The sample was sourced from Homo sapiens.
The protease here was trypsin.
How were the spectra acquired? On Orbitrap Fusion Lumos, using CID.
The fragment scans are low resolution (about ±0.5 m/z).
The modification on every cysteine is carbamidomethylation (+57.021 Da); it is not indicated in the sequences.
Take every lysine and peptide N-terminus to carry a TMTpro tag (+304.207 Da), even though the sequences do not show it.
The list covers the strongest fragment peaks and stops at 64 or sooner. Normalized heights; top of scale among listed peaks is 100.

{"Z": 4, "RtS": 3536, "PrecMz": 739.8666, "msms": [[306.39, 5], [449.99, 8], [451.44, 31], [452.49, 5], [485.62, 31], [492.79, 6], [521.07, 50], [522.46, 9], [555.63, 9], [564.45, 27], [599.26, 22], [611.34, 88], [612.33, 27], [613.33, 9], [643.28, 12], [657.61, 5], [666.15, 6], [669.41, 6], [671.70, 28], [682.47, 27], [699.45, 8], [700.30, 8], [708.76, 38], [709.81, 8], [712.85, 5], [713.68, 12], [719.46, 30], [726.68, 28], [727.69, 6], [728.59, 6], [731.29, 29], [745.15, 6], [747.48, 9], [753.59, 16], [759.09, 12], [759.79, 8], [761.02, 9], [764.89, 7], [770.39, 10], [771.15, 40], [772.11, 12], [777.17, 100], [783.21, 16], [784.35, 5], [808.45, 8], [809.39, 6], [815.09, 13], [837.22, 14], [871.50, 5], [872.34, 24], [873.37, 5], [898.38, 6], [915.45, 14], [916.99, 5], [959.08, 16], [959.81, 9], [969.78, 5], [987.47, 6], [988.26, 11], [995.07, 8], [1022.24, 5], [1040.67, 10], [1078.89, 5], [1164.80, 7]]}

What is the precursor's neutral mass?
Multiplying (m/z − 1.00728) by 4 gives a neutral mass of 2955.437 Da.

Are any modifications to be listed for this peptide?
No, nothing to report.

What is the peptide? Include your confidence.
GGSYTQAASSDSAQGSDVSLTACK (very strong, 99%)

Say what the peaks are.
y2 at 611.34, b8^2 at 521.07, y12^2 at 771.15, b12^2 at 708.76, y1 at 451.44, b7^2 at 485.62, y10^2 at 671.70, y3 at 682.47, y2 M+1 at 612.33, y14^2 at 872.34, y16^2 at 959.08, y15^2 at 915.45, b15^2 at 837.22, b5 at 770.39, b8 at 1040.67, b14^2 at 808.45, b22-H2O^2 at 1164.80, b4 at 669.41, b6 at 898.38, b18^2 at 987.47, y1 M+1 at 452.49, y2^2 at 306.39, b16-H2O^2 at 871.50

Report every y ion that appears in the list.
y1, y2, y3, y10, y12, y14, y15 and y16.

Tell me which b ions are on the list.
b4, b5, b6, b7, b8, b12, b14, b15 and b18.

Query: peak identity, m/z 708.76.
m/z 708.76 represents b12^2, namely the first 12 residues (GGSYTQAASSDS), charge 2+.